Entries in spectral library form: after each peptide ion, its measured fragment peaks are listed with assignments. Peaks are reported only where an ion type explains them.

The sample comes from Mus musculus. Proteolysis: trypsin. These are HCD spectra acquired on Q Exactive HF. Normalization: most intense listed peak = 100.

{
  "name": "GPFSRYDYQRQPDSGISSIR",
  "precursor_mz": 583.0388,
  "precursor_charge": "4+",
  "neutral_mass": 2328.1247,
  "peaks": [[120.0809, 10, "imm(F)"], [127.0866, 42, "a2"], [136.0756, 9, "imm(Y)"], [155.0813, 21, "b2"], [173.1288, 4, "internal IS-CO"], [175.1191, 13, "y1"], [201.1232, 6, "internal IS"], [231.6372, 6, "y4^2+"], [288.2050, 6, "y2"], [375.2343, 17, "y3"], [462.2663, 100, "y4"], [575.3504, 8, "y5"], [608.3234, 6, "y11^2+"], [632.3730, 9, "y6"], [635.8002, 4, "b10^2+"], [672.3521, 8, "y12^2+"], [676.6664, 35, "y17^3+"], [699.8280, 10, "b11^2+"], [719.4061, 18, "y7"], [725.6906, 80, "y18^3+"], [753.8849, 13, "y13^2+"], [805.8711, 17, "b13^2+"], [823.3718, 12, "b7"], [840.3716, 4, "b14-H2O^2+"], [849.3808, 10, "b14^2+"], [868.8872, 13, "b15-H2O^2+"], [877.8962, 62, "b15^2+"], [931.4748, 4, "y9"], [934.4388, 4, "b16^2+"]]
}
Estimated confidence: 99%

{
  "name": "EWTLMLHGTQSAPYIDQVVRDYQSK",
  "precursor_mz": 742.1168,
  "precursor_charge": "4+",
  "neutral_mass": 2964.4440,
  "peaks": [[101.0711, 11, "imm(Q)"], [102.0553, 10, "a1"], [110.0716, 35, "imm(H)"], [129.1024, 27, "y1-H2O"], [130.0863, 13, "y1-NH3"], [136.0753, 23, "imm(Y)"], [147.1128, 39, "y1"], [159.0922, 11, "imm(W)"], [187.1441, 13, "internal TL-CO"], [215.1375, 18, "internal TL"], [216.0979, 17, "internal QS"], [233.1278, 25, "internal PY-CO"], [234.1452, 22, "y2"], [261.1234, 19, "internal PY"], [288.1340, 26, "a2"], [298.1162, 21, "b2-H2O"], [399.1640, 32, "b3-H2O"], [489.2337, 11, "internal PYID"], [512.2488, 17, "b4-H2O"], [525.2661, 11, "y4"], [537.6112, 19, "y13^3+"], [537.9424, 24, "y13^3+ 13C"], [619.3087, 12, "y10^2+"], [675.8517, 17, "y11^2+"], [676.3531, 17, "y11^2+ 13C"], [731.3582, 28, "y19^3+"], [757.3849, 25, "y12^2+"], [769.0552, 12, "y20^3+"], [797.4037, 17, "y13-NH3^2+"], [805.9122, 100, "y13^2+"], [812.7499, 15, "y21^3+"], [814.4036, 21, "b21^3+"], [841.4339, 12, "y14^2+"], [850.4308, 12, "y22^3+"], [878.4274, 11, "y7-NH3"], [884.1151, 16, "y23^3+"], [895.4552, 12, "y7"], [1028.0142, 28, "y18^2+"], [1096.5276, 11, "y19^2+"], [1237.6097, 14, "y10"]]
}
Estimated confidence: 99%

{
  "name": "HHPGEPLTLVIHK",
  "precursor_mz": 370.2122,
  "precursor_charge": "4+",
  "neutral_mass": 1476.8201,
  "peaks": [[102.0556, 9, "imm(E)"], [110.0715, 61, "imm(H)"], [129.1024, 38, "y1-H2O"], [130.0865, 27, "y1-NH3"], [147.1127, 49, "y1"], [266.1603, 32, "y2-H2O"], [275.1245, 84, "b2"], [279.6242, 23, "b5^2+"], [284.1243, 17, "internal PGE"], [284.1717, 52, "y2"], [328.1509, 100, "b6^2+"], [350.2193, 16, "internal VIH"], [381.1765, 24, "internal PGEP"], [384.6970, 12, "b7^2+"], [397.2547, 28, "y3"], [426.2107, 28, "b8-H2O^2+"], [429.2038, 8, "b4"], [435.2210, 11, "b8^2+"], [496.3228, 32, "y4"], [558.2419, 39, "b5"], [609.4136, 10, "y5"], [768.3832, 11, "b7"], [851.4261, 10, "b8-H2O"]]
}
Estimated confidence: 99%

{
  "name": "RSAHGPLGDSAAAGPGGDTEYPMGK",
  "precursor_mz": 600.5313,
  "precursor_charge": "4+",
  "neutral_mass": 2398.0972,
  "peaks": [[110.0716, 15, "imm(H)"], [115.0868, 12, "internal AA-CO"], [127.0862, 10, "internal GP-CO"], [129.1023, 20, "y1-H2O"], [130.0862, 9, "y1-NH3"], [136.0758, 97, "imm(Y)"], [143.0815, 12, "internal AA"], [147.1129, 22, "y1"], [155.0816, 18, "internal GP"], [204.1342, 24, "y2"], [212.1036, 12, "internal GPG"], [217.6140, 17, "b4-H2O^2+"], [327.1293, 20, "internal PGGD"], [335.1745, 10, "y3"], [360.2011, 13, "b7^2+"], [432.2277, 72, "y4"], [446.2241, 31, "b9^2+"], [452.2366, 15, "b4"], [480.7347, 36, "b10-H2O^2+"], [489.7404, 54, "b10^2+"], [509.2609, 13, "b5"], [516.2548, 83, "b11-H2O^2+"], [525.2592, 86, "b11^2+"], [551.7739, 13, "b12-H2O^2+"], [560.7778, 100, "b12^2+"], [567.2495, 10, "y11-H2O^2+"], [576.2565, 41, "y11^2+"], [595.2911, 24, "y5"], [596.2984, 26, "b13^2+"], [604.7670, 9, "y12^2+"], [624.8077, 33, "b14^2+"], [724.3372, 9, "y6"], [825.3784, 13, "y7"], [940.4033, 10, "y8"], [997.4263, 12, "y9"], [1054.4470, 25, "y10"], [1151.5062, 12, "y11"]]
}
Estimated confidence: 99%

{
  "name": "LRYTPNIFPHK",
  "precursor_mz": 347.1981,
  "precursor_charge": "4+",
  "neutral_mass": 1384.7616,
  "peaks": [[110.0716, 34, "imm(H)"], [120.0810, 100, "imm(F)"], [129.1024, 42, "y1-H2O"], [130.0863, 33, "y1-NH3"], [136.0758, 50, "imm(Y)"], [147.1127, 79, "y1"], [184.1087, 8, "internal PN-CO"], [207.1246, 9, "internal PH-CO"], [212.1026, 40, "internal PN"], [235.1193, 56, "internal PH"], [253.1654, 65, "b2-NH3"], [266.1605, 22, "y2-H2O"], [270.1923, 56, "b2"], [284.1713, 41, "y2"], [284.8295, 13, "y7^3+"], [325.1871, 12, "internal PNI"], [363.2142, 16, "y3-H2O"], [381.2243, 66, "y3"], [405.2610, 11, "a3"], [426.7410, 9, "y7^2+"], [433.2556, 16, "b3"], [506.3100, 19, "a4"], [516.2983, 13, "b4-H2O"], [528.2911, 18, "y4"], [534.3032, 36, "b4"], [641.3782, 8, "y5"], [727.3840, 6, "b6-H2O"], [755.4135, 14, "y6"]]
}
Estimated confidence: 99%